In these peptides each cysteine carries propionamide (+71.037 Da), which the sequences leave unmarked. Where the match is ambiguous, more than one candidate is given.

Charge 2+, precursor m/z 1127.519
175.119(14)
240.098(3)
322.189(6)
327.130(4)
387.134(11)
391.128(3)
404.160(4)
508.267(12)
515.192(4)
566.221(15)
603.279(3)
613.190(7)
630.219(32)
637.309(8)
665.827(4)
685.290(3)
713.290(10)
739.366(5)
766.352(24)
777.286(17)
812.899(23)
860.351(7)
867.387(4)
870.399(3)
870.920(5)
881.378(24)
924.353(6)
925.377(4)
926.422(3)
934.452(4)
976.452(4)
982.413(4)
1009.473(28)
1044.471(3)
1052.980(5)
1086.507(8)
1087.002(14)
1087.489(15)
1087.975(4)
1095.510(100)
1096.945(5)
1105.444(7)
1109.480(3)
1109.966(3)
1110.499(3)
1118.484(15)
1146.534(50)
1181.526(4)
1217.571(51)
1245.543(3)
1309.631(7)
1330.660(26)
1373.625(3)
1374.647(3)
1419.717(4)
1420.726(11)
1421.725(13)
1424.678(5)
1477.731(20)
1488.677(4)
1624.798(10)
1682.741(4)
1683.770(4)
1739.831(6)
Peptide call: [Gln->pyro-Glu]-QQM[Oxidation]QDFFLAHKDEEWFR
Certainty: probable
Cleavages seen: 15 of 16
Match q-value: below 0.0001
From protein: Serrate RNA effector molecule homolog (SRRT, Q9BXP5)
Residues: 182-198
Organism: Homo sapiens
Precursor neutral mass: 2253.023 Da
Peaks accounted for: 1095.510 = p-CH4SO++; 1217.571 = y9+; 1146.534 = y8+; 630.219 = b5+; 1009.473 = y7+; 1330.660 = y10+; 881.378 = y6+; 766.352 = y5+; 812.899 = y12++; 1477.731 = y11+; 777.286 = b6+; 566.221 = b5-CH4SO+; 175.119 = y1+; 508.267 = y3+; 387.134 = b3+; 1624.798 = y12+; 713.290 = b6-CH4SO+; 637.309 = y4+; 1309.631 = b11-CH4SO+; 613.190 = b5-NH3+; 1739.831 = y13+; 924.353 = b7+; 322.189 = y2+; 739.366 = y11++; 515.192 = b4+; 934.452 = y14++; 404.160 = int(QM[Oxidation]Q); 665.827 = y10++; 1682.741 = b14-CH4SO+; 240.098 = b2+; 1373.625 = b11+; 1245.543 = b10+; 391.128 = int(M[Oxidation]QD)

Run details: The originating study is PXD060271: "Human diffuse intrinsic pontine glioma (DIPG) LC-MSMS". Organism: Homo sapiens. Digestion enzyme: trypsin. The measurements used Q Exactive HF as the mass spectrometer and HCD for fragmentation.